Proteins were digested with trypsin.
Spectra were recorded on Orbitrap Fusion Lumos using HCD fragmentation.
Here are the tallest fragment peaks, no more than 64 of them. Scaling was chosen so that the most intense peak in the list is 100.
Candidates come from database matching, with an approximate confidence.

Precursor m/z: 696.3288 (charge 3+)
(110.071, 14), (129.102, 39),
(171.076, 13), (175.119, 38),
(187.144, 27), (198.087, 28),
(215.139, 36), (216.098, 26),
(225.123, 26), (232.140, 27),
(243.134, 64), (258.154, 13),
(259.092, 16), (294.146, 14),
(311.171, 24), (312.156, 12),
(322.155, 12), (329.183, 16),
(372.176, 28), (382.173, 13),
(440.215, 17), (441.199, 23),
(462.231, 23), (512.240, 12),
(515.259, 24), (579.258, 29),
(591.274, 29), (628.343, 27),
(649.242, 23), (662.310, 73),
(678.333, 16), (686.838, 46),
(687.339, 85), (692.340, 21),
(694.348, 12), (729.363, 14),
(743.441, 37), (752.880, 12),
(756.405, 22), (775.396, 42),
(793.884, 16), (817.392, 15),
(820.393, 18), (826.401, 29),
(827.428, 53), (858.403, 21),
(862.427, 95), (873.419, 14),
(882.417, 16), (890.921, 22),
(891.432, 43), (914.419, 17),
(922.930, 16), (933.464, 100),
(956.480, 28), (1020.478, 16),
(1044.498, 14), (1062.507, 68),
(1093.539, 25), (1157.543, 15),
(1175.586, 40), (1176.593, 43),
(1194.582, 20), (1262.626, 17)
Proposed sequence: [Formyl]-TLEEEAKTHEAQIQEM[Oxidation]R
Confidence: more likely than not
Competing matches: T[Formyl]LEEEAKTHEAQIQEM[Oxidation]R - less likely
Interpreted peaks (best match):
ion	m/z
b2	243.134
y7	891.432
y1	175.119
a2	215.139
y4	579.258
y14-CH4SO++	826.401
y8-CH4SO	956.480
b3	372.176
y5-CH4SO	628.343
b2-H2O	225.123
y9-CH4SO	1093.539
int EAK-H2O	311.171
y4-CH4SO	515.259
y6-CH4SO	756.405
y14++	858.403
y5	692.340
y10-CH4SO	1194.582
y6	820.393
y15-NH3++	914.419
y15++	922.930
y8	1020.478
int EAK	329.183
y13++	793.884
y9	1157.543
y12++	729.363
imm(H)	110.071
y7-H2O	873.419
y2-CH4SO	258.154
y2	322.155